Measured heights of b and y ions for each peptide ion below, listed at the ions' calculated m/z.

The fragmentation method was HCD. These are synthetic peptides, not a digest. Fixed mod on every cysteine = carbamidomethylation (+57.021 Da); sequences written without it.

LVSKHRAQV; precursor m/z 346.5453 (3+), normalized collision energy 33
118.086 = 102 = y1+
305.675 = 191 = y5++
369.722 = 157 = y6++
413.238 = 219 = y7++
462.772 = 129 = y8++
473.283 = 168 = y4+
610.342 = 1000 = y5+
738.437 = 137 = y6+
825.469 = 232 = y7+

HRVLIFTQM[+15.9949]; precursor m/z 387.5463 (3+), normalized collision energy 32
147.587 = 106 = b2++
166.053 = 681 = y1+
197.121 = 61 = b3++
253.664 = 494 = b4++
294.167 = 164 = b2+
310.206 = 509 = b5++
383.740 = 193 = b6++
393.236 = 170 = b3+
434.264 = 102 = b7++
506.320 = 875 = b4+
619.404 = 1000 = b5+
766.472 = 245 = b6+

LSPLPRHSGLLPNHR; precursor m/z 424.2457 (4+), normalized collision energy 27
175.119 = 71 = y1+
201.123 = 194 = b2+
262.140 = 203 = y4++
312.178 = 19 = y2+
318.682 = 17 = y5++
396.223 = 40 = y10+++
426.221 = 51 = y3+
428.574 = 166 = y11+++
447.251 = 33 = y8++
466.269 = 40 = y12+++
473.267 = 60 = b9++
498.620 = 231 = y13+++
523.274 = 1000 = y4+
527.630 = 94 = y14+++
529.809 = 57 = b10++
636.358 = 55 = y5+
642.358 = 909 = y11++
698.900 = 99 = y12++
806.463 = 16 = y7+

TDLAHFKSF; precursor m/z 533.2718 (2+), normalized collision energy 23
166.086 = 609 = y1+
217.082 = 496 = b2+
253.118 = 866 = y2+
330.166 = 448 = b3+
333.174 = 90 = y5++
368.692 = 82 = y6++
381.213 = 209 = y3+
401.203 = 254 = b4+
407.216 = 151 = b7++
425.235 = 1000 = y7++
450.732 = 724 = b8++
482.748 = 137 = y8++
528.282 = 456 = y4+
538.262 = 400 = b5+
665.341 = 752 = y5+
685.330 = 374 = b6+
736.378 = 540 = y6+
813.425 = 787 = b7+
849.462 = 337 = y7+
900.457 = 125 = b8+

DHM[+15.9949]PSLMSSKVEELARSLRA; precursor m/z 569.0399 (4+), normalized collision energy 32
253.093 = 708 = b2+
292.610 = 44 = b5++
349.152 = 22 = b6++
393.751 = 138 = y7++
400.129 = 292 = b3+
424.586 = 51 = y11+++
446.272 = 30 = y4+
453.597 = 48 = y12+++
458.272 = 110 = y8++
482.607 = 169 = y13+++
522.793 = 239 = y9++
526.287 = 141 = y14+++
572.328 = 720 = y10++
584.213 = 85 = b5+
592.993 = 110 = y16+++
625.344 = 1000 = y17+++
636.375 = 227 = y11++
674.355 = 281 = y18+++
679.891 = 463 = y12++
697.297 = 136 = b6+
723.407 = 808 = y13++
788.927 = 396 = y14++
828.338 = 54 = b7+
845.469 = 170 = y15++
888.985 = 141 = y16++
937.512 = 37 = y17++

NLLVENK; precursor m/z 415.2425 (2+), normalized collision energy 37
147.113 = 289 = y1+
228.134 = 245 = b2+
245.137 = 22 = y4++
261.156 = 1000 = y2+
341.218 = 104 = b3+
390.198 = 368 = y3+
489.267 = 544 = y4+
602.351 = 273 = y5+
715.435 = 15 = y6+

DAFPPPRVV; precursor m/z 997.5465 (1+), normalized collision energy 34
187.071 = 36 = b2+
334.140 = 150 = b3+
373.256 = 9 = y3+
431.193 = 76 = b4+
470.309 = 43 = y4+
528.245 = 31 = b5+
567.361 = 89 = y5+
664.414 = 527 = y6+
781.399 = 106 = b7+
811.482 = 57 = y7+
880.468 = 48 = b8+
882.520 = 1000 = y8+

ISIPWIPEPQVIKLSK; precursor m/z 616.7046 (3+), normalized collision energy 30
147.113 = 52 = y1+
201.123 = 283 = b2+
234.145 = 39 = y2+
314.207 = 22 = b3+
347.229 = 31 = y3+
456.797 = 246 = y8++
475.324 = 58 = y4+
521.319 = 14 = y9++
569.845 = 433 = y10++
588.408 = 79 = y5+
597.340 = 15 = b5+
626.387 = 238 = y11++
687.476 = 67 = y6+
719.427 = 43 = y12++
767.953 = 442 = y13++
912.588 = 242 = y8+
1138.683 = 1000 = y10+
1251.767 = 94 = y11+

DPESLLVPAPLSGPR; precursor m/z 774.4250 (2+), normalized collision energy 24
213.087 = 12 = b2+
329.193 = 2 = y3+
342.130 = 29 = b3+
397.730 = 3 = y8++
416.225 = 6 = y4+
429.162 = 44 = b4+
447.264 = 2 = y9++
529.309 = 2 = y5+
542.246 = 100 = b5+
626.362 = 21 = y6+
655.330 = 327 = b6+
697.399 = 13 = y7+
716.912 = 3 = y14++
754.398 = 365 = b7+
794.452 = 1000 = y8+
851.451 = 4 = b8+
893.520 = 249 = y9+
922.488 = 4 = b9+
1006.604 = 170 = y10+
1119.688 = 32 = y11+
1206.720 = 27 = y12+
1335.763 = 6 = y13+

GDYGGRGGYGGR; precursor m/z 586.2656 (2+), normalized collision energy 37
173.056 = 11 = b2+
175.119 = 72 = y1+
289.162 = 28 = y3+
336.119 = 11 = b3+
390.199 = 9 = y8++
418.710 = 26 = y9++
452.225 = 12 = y4+
500.241 = 1000 = y10++
509.247 = 23 = y5+
566.268 = 141 = y6+
606.263 = 9 = b6+
883.369 = 23 = b9+
940.391 = 12 = b10+
997.412 = 32 = b11+

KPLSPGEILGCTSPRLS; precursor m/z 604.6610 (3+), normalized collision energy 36
106.050 = 100 = y1+
219.134 = 30 = y2+
226.155 = 54 = b2+
236.648 = 89 = y4++
280.164 = 55 = y5++
290.676 = 9 = b6++
330.687 = 5 = y6++
339.239 = 114 = b3+
355.198 = 137 = b7++
375.235 = 50 = y3+
410.703 = 114 = y7++
411.740 = 92 = b8++
426.271 = 226 = b4+
468.282 = 50 = b9++
472.288 = 619 = y4+
495.755 = 32 = y9++
496.792 = 24 = b10++
523.324 = 16 = b5+
552.298 = 9 = y10++
559.320 = 603 = y5+
576.808 = 24 = b11++
580.345 = 79 = b6+
660.367 = 671 = y6+
693.856 = 13 = y13++
709.388 = 832 = b7+
737.372 = 12 = y14++
797.424 = 25 = b15++
820.398 = 307 = y7+
822.472 = 744 = b8+
877.420 = 1000 = y8+
935.556 = 116 = b9+
990.504 = 164 = y9+
992.578 = 81 = b10+
1103.588 = 12 = y10+

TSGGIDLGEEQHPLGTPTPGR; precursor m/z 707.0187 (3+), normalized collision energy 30
175.119 = 37 = y1+
189.087 = 291 = b2+
246.108 = 31 = b3+
264.150 = 10 = y5++
303.130 = 280 = b4+
329.193 = 129 = y3+
416.214 = 120 = b5+
448.253 = 53 = y9++
516.783 = 90 = y10++
527.294 = 271 = y5+
531.241 = 106 = b6+
580.812 = 34 = y11++
628.341 = 70 = y6+
644.325 = 31 = b7+
645.333 = 95 = y12++
685.363 = 223 = y7+
701.346 = 109 = b8+
709.855 = 127 = y13++
738.365 = 1000 = y14++
794.908 = 449 = y15++
798.447 = 51 = y8+
852.421 = 969 = y16++
895.500 = 779 = y9+
908.963 = 116 = y17++
937.474 = 128 = y18++
965.984 = 373 = y19++
1009.500 = 109 = y20++
1032.558 = 105 = y10+
1087.490 = 19 = b11+
1160.617 = 35 = y11+
1289.660 = 20 = y12+
1475.724 = 22 = y14+

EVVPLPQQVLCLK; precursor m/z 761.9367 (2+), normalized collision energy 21
147.113 = 8 = y1+
229.118 = 186 = b2+
260.197 = 7 = y2+
328.187 = 136 = b3+
420.228 = 15 = y3+
425.239 = 13 = b4+
493.279 = 101 = y8++
533.312 = 12 = y4+
538.324 = 31 = b5+
549.821 = 4 = y9++
598.347 = 1000 = y10++
632.380 = 5 = y5+
635.376 = 1 = b6+
647.881 = 188 = y11++
697.415 = 1 = y12++
760.439 = 6 = y6+
763.435 = 1 = b7+
888.497 = 3 = y7+
891.493 = 2 = b8+
985.550 = 141 = y8+
990.562 = 3 = b9+
1098.634 = 9 = y9+
1103.646 = 3 = b10+
1195.687 = 259 = y10+
1263.677 = 2 = b11+
1294.755 = 8 = y11+
1376.761 = 2 = b12+